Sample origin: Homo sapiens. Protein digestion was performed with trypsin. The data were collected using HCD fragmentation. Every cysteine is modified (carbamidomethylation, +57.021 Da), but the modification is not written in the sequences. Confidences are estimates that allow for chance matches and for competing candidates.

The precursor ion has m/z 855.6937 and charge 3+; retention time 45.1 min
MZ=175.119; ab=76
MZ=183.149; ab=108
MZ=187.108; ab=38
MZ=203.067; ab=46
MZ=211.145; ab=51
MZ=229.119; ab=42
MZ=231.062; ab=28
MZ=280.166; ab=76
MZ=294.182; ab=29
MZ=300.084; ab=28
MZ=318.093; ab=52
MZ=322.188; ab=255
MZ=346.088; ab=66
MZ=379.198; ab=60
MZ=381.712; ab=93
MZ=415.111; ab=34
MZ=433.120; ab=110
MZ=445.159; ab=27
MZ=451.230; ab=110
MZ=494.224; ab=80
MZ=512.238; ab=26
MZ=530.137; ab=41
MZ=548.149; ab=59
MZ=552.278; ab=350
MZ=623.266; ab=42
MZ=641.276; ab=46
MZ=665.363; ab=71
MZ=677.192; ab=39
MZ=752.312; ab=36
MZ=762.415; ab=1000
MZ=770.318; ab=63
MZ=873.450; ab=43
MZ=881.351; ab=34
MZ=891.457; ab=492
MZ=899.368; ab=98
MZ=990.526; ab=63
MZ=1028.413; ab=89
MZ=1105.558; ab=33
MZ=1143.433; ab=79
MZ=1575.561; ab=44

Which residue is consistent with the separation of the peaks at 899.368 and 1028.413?
Observed 129.045, residue mass 129.043, matched to glutamate (E).

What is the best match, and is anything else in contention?
1) EPVADEEEEDSDDDVEPITEFR, probability 0.99

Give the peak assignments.
| m/z | ion |
|---|---|
| 762.415 | y(6) |
| 891.457 | y(7) |
| 552.278 | y(4) |
| 322.188 | y(2) |
| 433.120 | internal DSDD |
| 451.230 | y(3) |
| 183.149 | internal PI-CO |
| 899.368 | b(8) |
| 381.712 | y(6)^2+ |
| 1028.413 | b(9) |
| 494.224 | b(5)-H2O |
| 1143.433 | b(10) |
| 175.119 | y(1) |
| 665.363 | y(5) |
| 346.088 | internal DDD |
| 990.526 | y(8) |
| 770.318 | b(7) |
| 379.198 | b(4)-H2O |
| 318.093 | internal DSD |
| 211.145 | internal PI |
| 641.276 | b(6) |
| 203.067 | internal DS |
| 1575.561 | b(14) |
| 873.450 | y(7)-H2O |
| 623.266 | b(6)-H2O |
| 229.119 | internal VE |
| 752.312 | b(7)-H2O |
| 881.351 | b(8)-H2O |
| 1105.558 | y(9) |
| 300.084 | internal DSD-H2O |
| 231.062 | internal DD |
| 445.159 | internal ADEE |
| 512.238 | b(5) |